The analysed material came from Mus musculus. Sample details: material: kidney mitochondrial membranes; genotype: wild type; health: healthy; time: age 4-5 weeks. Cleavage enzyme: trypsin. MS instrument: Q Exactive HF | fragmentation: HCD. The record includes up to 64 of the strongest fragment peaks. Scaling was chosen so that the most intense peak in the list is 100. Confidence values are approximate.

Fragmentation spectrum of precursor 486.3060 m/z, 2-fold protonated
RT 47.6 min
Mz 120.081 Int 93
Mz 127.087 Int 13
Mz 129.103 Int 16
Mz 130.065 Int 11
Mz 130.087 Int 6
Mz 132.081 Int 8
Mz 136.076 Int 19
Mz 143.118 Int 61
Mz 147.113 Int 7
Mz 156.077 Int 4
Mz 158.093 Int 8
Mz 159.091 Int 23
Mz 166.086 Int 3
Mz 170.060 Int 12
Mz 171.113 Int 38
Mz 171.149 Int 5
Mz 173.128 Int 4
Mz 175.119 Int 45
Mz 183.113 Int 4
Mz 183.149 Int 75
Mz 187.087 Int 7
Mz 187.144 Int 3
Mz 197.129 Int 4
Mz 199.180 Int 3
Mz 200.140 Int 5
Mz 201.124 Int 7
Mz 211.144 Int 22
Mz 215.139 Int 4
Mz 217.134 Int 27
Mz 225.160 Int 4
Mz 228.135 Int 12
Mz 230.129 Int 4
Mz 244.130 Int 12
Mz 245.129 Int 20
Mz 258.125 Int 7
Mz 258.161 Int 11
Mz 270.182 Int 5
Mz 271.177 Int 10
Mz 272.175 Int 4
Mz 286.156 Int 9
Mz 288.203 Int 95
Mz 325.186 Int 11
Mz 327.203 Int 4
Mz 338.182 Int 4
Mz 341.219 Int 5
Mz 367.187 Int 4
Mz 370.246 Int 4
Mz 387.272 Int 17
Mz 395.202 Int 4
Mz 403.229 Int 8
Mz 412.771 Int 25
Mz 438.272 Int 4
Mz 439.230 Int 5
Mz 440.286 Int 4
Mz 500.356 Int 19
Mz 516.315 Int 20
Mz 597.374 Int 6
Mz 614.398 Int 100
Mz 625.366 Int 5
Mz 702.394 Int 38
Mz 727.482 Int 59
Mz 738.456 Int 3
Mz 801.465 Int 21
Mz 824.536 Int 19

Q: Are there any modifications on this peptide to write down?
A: Modifications to report: none.

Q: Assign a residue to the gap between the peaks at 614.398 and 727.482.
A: gap=113.084; residue=leucine or isoleucine (L/I); residue mass=113.084

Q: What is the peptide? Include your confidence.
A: FPINIVLR (high)

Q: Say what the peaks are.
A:
mz,ion
175.119,y1
288.203,y2
387.272,y3
500.356,y4
614.398,y5
727.482,y6
824.536,y7
412.771,y7^2
245.129,b2
158.093,y1-NH3
271.177,y2-NH3
370.246,y3-NH3
597.374,y5-NH3
217.134,a2
183.149,internal PI-CO
200.140,internal IN-CO
211.144,internal PI
228.135,internal IN
325.186,internal PIN
327.203,internal NIV
341.219,internal INI
438.272,internal PINI
440.286,internal INIV
120.081,immonium F

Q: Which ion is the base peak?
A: That's y5 at m/z 614.398, in other words the last 5 residues (NIVLR), charge 1+.

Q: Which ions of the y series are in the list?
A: y1, y2, y3, y4, y5, y6 and y7.